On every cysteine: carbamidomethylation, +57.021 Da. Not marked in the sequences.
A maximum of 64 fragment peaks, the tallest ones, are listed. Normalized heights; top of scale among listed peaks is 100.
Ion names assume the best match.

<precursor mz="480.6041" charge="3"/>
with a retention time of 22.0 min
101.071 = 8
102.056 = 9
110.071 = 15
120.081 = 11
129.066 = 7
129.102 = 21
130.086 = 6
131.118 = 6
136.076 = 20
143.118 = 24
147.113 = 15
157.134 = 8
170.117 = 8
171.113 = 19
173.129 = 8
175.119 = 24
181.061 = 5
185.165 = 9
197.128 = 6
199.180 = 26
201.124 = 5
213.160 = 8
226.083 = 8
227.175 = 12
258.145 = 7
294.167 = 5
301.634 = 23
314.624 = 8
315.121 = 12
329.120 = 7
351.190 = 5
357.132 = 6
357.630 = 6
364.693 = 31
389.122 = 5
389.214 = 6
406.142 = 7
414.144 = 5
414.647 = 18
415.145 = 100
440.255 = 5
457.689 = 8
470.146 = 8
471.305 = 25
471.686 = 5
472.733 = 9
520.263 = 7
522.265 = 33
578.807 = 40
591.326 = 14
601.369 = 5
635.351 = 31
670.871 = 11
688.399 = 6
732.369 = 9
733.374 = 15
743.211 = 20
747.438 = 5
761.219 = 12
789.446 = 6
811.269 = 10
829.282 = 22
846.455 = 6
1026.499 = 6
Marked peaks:
- y1 +R, 175.119
- y6++, 364.693
- y8++ +TD, 472.733
- y9++ +V, 522.265
- y10++ +I, 578.807
- y11++ +I, 635.351
- y12++ +A, 670.871
- b2 +VA, 171.113
- y9-NH3, 1026.499
- a2, 143.118
- Q immonium, 101.071
Candidates:
- VAIIVTDGRPQDR, probability 0.99
Modifications: none
Mass error: +0.9 ppm
Bonds covered: 7 of 12
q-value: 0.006
Precursor neutral mass: 1438.790 Da
Residues the ladder does not order: T6-D7, G8-D12

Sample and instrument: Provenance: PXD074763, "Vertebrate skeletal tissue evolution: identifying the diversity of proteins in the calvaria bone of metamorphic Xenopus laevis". Organism(s): Xenopus laevis. Sample details: material: calvaria bone (frontoparietal); time: stage NF60 (metamorphic tadpole). Protein digestion was performed with trypsin. Measured on Q Exactive HF-X (HCD).